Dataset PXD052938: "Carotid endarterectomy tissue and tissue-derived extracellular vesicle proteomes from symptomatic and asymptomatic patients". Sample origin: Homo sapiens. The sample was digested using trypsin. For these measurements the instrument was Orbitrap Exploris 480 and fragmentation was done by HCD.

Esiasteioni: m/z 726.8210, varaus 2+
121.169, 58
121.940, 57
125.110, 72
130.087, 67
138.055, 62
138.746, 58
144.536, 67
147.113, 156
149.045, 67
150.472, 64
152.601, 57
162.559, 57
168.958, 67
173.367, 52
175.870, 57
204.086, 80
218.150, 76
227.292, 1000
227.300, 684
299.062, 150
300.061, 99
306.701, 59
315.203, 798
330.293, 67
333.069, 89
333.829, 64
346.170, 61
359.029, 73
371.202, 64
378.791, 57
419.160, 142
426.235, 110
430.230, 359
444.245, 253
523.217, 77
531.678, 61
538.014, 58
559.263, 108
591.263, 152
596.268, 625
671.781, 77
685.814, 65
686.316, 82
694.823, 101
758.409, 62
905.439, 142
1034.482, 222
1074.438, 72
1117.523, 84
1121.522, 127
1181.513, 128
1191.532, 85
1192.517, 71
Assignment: DGVM[+15.9949]EM[+15.9949]NSIEPAK
Chance of being right: 99%
Modifications: oxidation on M4 and oxidation on M6 | Theoretical neutral mass: 1451.6272 Da | Mass error: +0.1 ppm | Intensity explained: 35% | Backbone bonds with an ion: 8 of 12 | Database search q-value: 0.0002 | Protein: Solute carrier family 2, facilitated glucose transporter member 3 (SLC2A3, P11169) | Residues: 478-490 | Species: Homo sapiens
Fragment ions: {"130.087": "y1-NH3", "147.113": "y1", "218.150": "y2", "315.203": "y3", "419.160": "b4", "426.235": "y4-H2O", "444.245": "y4", "559.263": "y10-CH4SO^2", "591.263": "y10^2", "694.823": "p-CH4SO^2", "758.409": "y7", "905.439": "y8", "1034.482": "y9", "1074.438": "b10-CH4SO", "1117.523": "y10-CH4SO", "1181.513": "y10"}